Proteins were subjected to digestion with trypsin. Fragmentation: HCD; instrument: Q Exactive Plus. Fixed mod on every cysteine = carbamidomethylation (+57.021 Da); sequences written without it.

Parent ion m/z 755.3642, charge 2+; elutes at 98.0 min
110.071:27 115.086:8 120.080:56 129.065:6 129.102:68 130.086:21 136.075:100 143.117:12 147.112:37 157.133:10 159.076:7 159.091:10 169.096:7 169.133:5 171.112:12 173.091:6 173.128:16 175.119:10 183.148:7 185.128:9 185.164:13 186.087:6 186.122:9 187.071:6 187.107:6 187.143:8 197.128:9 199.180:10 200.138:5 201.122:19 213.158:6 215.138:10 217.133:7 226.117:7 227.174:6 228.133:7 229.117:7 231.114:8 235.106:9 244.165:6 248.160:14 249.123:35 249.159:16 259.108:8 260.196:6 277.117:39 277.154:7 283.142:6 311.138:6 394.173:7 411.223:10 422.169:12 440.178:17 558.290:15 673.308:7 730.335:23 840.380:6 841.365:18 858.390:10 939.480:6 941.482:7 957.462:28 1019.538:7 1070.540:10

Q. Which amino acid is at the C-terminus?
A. It is lysine (K).

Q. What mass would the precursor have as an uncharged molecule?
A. A neutral mass of 1508.714 Da follows from (m/z − 1.00728) × 2.

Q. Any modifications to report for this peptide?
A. No reportable modification.

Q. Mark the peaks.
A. {"y1": 147.112, "y2": 248.160, "y3": 411.223, "y4": 558.290, "y5": 673.308, "y6": 730.335, "y7": 858.390, "y8": 957.462, "y9": 1070.540, "b2": 277.117, "b3": 440.178, "y1-H2O": 129.102, "y1-NH3": 130.086, "y7-H2O": 840.380, "y7-NH3": 841.365, "b2-H2O": 259.108, "b3-H2O": 422.169, "a2": 249.123, "int(IV-CO)": 185.164, "int(QG)": 186.087, "int(VQ-CO)": 200.138, "int(IV)": 213.158, "int(VQ)": 228.133, "int(YI-CO)": 249.159, "int(YI)": 277.154, "int(FY-CO)": 283.142, "int(FY)": 311.138, "imm. F": 120.080, "imm. Y": 136.075}

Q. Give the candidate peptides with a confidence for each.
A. EFYIVQGDFYTK (confident)

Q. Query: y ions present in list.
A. y1, y2, y3, y4, y5, y6, y7, y8 and y9.

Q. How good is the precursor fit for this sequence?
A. The calculated m/z is 755.3666, so the error is -3.2 ppm.

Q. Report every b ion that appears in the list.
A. b2 and b3.

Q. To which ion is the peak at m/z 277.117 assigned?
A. The peak at m/z 277.117 belongs to b2, i.e. the first 2 residues (EF), charge 1+.